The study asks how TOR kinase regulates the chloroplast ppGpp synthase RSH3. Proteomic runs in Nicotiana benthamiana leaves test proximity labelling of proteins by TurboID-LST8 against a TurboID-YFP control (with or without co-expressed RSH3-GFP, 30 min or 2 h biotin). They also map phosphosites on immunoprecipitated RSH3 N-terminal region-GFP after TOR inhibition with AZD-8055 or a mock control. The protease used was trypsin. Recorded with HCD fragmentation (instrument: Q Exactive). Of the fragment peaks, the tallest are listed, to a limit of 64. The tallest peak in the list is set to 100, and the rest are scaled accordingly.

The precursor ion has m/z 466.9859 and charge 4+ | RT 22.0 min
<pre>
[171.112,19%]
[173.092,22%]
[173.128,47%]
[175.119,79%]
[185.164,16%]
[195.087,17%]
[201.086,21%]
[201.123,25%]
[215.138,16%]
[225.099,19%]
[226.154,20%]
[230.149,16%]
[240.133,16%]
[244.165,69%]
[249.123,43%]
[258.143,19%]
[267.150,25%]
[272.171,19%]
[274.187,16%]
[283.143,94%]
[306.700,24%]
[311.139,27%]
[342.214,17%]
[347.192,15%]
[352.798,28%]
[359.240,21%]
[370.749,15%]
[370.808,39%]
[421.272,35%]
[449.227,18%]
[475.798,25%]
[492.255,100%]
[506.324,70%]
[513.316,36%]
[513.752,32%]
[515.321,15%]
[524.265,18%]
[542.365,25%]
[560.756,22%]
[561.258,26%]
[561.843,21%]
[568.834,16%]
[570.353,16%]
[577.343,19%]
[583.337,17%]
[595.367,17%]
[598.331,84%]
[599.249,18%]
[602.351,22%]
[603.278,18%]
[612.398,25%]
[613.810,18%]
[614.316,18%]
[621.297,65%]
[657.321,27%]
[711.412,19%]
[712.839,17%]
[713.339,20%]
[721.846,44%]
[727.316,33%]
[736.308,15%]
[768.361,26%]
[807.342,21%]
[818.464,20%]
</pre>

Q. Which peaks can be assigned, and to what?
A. 347.192: y(3); 449.227: y(7)++; 513.752: y(8)++; 613.810: y(10)++; 657.321: y(11)++; 721.846: y(12)++; 524.265: y(13)+++; 258.143: y(2)-H2O; 712.839: y(12)-H2O++; 713.339: y(12)-NH3++; 621.297: b(5)-H2O; 267.150: a(2); 614.316: y(10)++ M+1

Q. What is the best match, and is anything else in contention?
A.
#1 FFKESSLEERQHAEK [very high]

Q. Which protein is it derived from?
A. Ferritin (LOC104245688, A0A1U7Y688, Nicotiana sylvestris), residues 123 to 137.

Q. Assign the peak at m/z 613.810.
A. m/z 613.810: y(10)++, the last 10 residues (SLEERQHAEK), charge 2+.